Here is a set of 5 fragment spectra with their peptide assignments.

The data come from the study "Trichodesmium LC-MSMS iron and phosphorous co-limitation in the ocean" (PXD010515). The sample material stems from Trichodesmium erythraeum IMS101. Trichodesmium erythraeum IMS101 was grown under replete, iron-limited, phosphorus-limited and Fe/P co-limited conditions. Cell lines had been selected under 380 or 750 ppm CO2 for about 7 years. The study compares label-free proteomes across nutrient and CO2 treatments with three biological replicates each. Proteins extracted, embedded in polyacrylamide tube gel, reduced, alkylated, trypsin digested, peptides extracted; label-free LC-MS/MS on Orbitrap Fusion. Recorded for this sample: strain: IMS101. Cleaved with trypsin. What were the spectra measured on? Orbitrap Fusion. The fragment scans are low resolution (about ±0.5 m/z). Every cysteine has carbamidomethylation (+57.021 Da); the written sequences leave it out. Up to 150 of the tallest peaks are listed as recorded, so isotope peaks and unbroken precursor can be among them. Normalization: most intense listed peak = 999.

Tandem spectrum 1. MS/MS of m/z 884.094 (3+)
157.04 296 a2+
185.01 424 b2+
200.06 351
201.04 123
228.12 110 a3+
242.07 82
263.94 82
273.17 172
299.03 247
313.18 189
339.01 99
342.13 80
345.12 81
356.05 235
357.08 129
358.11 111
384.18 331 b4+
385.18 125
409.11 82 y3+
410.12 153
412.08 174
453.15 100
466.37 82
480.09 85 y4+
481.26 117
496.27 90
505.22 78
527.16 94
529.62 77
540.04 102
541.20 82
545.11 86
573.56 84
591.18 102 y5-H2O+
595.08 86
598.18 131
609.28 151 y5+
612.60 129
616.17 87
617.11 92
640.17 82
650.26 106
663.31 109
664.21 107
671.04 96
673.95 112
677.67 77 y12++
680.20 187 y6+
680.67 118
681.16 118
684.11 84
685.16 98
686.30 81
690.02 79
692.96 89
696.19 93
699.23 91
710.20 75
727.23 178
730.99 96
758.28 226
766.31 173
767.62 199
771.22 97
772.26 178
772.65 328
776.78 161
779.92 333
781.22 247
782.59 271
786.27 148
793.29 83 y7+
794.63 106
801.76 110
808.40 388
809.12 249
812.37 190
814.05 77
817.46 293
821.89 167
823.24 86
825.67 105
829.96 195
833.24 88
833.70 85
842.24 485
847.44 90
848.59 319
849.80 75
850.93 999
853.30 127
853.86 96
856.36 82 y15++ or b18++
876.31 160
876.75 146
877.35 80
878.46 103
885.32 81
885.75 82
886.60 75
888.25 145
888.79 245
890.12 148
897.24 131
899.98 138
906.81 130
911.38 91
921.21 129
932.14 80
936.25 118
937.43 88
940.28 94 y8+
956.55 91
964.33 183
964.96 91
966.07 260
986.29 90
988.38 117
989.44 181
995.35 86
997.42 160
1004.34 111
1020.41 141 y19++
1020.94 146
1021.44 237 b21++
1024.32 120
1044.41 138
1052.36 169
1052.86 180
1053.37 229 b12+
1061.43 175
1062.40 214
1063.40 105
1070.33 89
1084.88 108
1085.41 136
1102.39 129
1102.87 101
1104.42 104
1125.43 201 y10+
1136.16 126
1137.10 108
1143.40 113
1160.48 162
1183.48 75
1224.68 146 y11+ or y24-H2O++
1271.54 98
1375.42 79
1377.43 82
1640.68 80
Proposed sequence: AIAQVGAISAGNDEEVGKM[Oxidation]IAEAM[Oxidation]DK
How sure: probable
Other candidates: -
PTMs: oxidation on M19 and oxidation on M24
Chemical formula: C109H184N30O42S2
Calculated monoisotopic mass: 2649.2626 Da
Protein: Chaperonin GroEL 2 (groEL2, Q10WQ4)
Protein's organism: Trichodesmium erythraeum

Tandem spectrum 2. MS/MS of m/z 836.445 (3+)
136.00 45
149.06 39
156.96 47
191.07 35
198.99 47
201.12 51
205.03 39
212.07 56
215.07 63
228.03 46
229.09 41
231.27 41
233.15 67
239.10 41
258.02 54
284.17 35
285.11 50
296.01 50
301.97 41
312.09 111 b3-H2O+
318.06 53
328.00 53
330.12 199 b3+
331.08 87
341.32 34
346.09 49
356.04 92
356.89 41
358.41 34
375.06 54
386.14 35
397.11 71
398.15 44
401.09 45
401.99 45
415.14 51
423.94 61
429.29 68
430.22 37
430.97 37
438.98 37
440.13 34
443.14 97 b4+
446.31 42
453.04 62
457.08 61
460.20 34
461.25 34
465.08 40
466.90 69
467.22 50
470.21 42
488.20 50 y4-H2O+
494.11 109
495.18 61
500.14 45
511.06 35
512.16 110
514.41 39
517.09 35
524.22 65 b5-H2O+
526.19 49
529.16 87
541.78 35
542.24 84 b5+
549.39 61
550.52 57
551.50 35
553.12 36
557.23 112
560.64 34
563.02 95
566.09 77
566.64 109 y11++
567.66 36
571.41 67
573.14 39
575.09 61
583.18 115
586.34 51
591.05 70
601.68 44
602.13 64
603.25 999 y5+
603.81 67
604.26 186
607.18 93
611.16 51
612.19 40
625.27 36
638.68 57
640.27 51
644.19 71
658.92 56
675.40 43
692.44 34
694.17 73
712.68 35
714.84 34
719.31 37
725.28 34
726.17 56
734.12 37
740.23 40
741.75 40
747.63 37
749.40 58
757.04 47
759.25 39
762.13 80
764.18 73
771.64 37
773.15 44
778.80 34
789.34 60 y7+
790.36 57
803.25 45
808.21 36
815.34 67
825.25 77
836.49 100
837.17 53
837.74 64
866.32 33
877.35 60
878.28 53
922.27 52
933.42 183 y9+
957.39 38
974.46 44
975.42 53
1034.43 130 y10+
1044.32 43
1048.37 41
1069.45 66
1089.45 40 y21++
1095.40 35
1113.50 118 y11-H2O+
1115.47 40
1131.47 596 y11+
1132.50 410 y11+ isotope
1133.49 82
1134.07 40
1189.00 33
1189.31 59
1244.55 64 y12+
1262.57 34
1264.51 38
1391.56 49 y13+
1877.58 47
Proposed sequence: LDTLVSIFGLGM[Oxidation]LPTGSADPFALR
How sure: probable
Other candidates: -
PTMs: oxidation on M12
Chemical formula: C114H183N27O34S
Calculated monoisotopic mass: 2506.3141 Da
Protein: Glycine--tRNA ligase beta subunit (glyS, Q10WA6)
Protein's organism: Trichodesmium erythraeum

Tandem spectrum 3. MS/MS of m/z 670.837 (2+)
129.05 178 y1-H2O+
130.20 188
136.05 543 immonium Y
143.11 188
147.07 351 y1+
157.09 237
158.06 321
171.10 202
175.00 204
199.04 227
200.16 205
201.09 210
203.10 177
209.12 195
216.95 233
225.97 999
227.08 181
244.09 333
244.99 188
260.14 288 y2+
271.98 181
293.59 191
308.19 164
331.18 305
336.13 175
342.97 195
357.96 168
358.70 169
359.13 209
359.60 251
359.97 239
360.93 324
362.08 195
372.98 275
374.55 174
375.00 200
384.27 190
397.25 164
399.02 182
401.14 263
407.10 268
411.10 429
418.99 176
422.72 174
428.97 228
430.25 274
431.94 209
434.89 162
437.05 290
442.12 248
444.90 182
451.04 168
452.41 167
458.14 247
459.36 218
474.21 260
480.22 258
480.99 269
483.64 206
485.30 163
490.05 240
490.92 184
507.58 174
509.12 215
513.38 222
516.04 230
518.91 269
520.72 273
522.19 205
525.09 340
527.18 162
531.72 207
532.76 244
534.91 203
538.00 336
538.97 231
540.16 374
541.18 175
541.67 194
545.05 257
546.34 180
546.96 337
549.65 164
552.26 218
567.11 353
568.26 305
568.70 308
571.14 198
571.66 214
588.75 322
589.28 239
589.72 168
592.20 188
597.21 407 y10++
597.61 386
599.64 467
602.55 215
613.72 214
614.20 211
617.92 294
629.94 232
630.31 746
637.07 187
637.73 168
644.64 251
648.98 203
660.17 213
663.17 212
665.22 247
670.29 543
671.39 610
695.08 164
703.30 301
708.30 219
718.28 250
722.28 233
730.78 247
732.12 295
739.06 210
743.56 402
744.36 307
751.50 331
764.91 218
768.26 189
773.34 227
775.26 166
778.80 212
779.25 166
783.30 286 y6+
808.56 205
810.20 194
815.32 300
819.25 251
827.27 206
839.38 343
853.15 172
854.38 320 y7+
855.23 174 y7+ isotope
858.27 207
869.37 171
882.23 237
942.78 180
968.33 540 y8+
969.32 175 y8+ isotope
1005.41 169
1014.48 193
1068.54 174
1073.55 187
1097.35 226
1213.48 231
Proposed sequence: FPQNAISYCLK
How sure: probable
Other candidates: -
PTMs: only the fixed ones
Chemical formula: C61H93N15O17S
Calculated monoisotopic mass: 1339.6595 Da
Protein: Carbamoyltransferase (Tery_1703, Q114V6)
Protein's organism: Trichodesmium erythraeum

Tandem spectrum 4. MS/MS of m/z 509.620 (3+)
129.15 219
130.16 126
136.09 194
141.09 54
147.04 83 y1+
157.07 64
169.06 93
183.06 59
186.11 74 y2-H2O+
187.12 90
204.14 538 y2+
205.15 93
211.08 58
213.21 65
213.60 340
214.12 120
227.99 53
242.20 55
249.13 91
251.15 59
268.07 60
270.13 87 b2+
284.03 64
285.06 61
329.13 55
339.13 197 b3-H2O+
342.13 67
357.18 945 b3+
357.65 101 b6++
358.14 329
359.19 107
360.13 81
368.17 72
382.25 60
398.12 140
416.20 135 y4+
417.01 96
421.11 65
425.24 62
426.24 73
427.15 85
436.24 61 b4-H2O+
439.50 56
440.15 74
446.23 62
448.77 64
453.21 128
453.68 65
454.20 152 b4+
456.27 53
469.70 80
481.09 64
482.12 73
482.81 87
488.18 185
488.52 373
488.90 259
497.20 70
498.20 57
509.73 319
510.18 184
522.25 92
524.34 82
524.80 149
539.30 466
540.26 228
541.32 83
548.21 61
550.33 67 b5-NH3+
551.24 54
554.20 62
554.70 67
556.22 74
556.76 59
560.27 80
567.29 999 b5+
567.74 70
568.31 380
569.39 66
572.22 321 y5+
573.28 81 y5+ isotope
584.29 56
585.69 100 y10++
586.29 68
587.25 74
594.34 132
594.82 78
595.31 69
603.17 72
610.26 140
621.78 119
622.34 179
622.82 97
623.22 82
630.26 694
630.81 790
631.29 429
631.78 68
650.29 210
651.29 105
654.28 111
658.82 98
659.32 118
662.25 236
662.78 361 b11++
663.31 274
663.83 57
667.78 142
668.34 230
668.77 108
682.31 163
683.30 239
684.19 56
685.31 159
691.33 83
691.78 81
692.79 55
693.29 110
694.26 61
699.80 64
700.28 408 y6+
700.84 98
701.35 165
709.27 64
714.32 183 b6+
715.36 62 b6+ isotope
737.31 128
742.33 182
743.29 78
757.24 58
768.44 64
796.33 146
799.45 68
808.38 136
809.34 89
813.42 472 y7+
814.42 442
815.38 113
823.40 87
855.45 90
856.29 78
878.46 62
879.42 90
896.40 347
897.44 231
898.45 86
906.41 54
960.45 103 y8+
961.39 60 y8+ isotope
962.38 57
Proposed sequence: RISPIM[Oxidation]IQRPDGK
How sure: confident
Other candidates: -
PTMs: oxidation on M6
Chemical formula: C65H115N21O19S
Calculated monoisotopic mass: 1525.8399 Da
Protein: Carboxysome assembly protein CcmM (Tery_3849, Q10XY3)
Protein's organism: Trichodesmium erythraeum

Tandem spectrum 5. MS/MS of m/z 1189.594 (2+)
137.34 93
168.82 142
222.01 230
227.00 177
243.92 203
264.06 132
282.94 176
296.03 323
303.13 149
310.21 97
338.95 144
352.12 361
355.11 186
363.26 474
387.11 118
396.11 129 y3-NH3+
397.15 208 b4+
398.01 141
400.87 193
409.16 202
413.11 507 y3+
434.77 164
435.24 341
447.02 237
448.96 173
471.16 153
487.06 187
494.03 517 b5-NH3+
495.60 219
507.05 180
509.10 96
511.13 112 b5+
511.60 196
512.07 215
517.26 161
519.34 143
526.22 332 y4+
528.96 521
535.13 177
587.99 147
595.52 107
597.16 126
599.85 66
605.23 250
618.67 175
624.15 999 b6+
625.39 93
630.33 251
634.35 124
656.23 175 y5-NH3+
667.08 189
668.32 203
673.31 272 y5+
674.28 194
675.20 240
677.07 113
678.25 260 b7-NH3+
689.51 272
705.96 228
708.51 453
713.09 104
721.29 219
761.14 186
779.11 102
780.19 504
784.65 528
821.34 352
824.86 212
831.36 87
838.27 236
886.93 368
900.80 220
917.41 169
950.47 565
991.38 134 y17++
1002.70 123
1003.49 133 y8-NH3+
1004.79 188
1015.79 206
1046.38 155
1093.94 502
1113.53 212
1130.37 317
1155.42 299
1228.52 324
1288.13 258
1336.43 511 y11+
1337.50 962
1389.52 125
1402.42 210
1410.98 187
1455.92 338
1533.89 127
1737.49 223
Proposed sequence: [Gln->pyro-Glu]-QVGENLAEAFTNTTVFFITHR
How sure: probable
Other candidates: -
PTMs: cyclisation to pyroglutamate on the N-terminus
Chemical formula: C108H160N28O33
Calculated monoisotopic mass: 2377.1703 Da
Protein: Cyclic nucleotide-regulated ABC bacteriocin/lantibiotic exporters (Tery_1352, Q116A9)
Protein's organism: Trichodesmium erythraeum